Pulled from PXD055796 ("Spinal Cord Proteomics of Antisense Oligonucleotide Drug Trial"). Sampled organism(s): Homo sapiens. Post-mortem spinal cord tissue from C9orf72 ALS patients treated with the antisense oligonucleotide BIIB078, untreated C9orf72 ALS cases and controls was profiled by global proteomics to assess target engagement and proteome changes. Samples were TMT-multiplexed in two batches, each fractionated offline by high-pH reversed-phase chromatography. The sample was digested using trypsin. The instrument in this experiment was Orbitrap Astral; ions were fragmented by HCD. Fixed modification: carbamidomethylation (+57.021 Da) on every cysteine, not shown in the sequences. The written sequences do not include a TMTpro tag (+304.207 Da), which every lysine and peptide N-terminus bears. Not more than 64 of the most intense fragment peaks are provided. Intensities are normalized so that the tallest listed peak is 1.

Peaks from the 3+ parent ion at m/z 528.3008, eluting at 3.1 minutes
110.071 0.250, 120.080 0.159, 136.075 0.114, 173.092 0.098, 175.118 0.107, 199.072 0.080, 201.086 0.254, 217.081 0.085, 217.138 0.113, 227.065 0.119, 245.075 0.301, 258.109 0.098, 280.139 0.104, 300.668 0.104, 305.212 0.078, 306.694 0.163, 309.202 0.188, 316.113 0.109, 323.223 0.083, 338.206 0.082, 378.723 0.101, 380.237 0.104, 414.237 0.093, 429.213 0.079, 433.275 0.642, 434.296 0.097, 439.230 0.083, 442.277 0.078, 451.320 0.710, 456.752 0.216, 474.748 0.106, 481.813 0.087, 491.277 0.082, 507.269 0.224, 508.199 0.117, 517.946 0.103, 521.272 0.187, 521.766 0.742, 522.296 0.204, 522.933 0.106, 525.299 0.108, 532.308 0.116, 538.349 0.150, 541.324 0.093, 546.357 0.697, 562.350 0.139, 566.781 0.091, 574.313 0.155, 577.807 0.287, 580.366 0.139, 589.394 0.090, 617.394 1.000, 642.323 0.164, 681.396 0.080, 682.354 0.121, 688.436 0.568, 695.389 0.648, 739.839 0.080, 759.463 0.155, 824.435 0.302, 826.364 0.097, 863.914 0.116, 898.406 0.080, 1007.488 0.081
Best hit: QLAAAEDEK, 99%
Mods: only the fixed ones | Intensity explained: 53% | Bond coverage: 8 of 8 | Neutral mass: 1581.881 Da | Order not shown by the fragments: none
Fragment annotation:
617.394 b3
451.320 y1
546.357 b2
695.389 y3
433.275 b1
688.436 b4
824.435 y4
245.075 internal ED
201.086 internal AE
522.296 parent-H2O^3+
759.463 b5
580.366 y2
562.350 y2-H2O
227.065 internal ED-H2O
316.113 internal AED
474.748 y6-H2O^2+
173.092 internal AE-CO
434.296 y1-NH3
589.394 a3
217.081 internal ED-CO
439.230 y5-H2O^2+
305.212 whole tag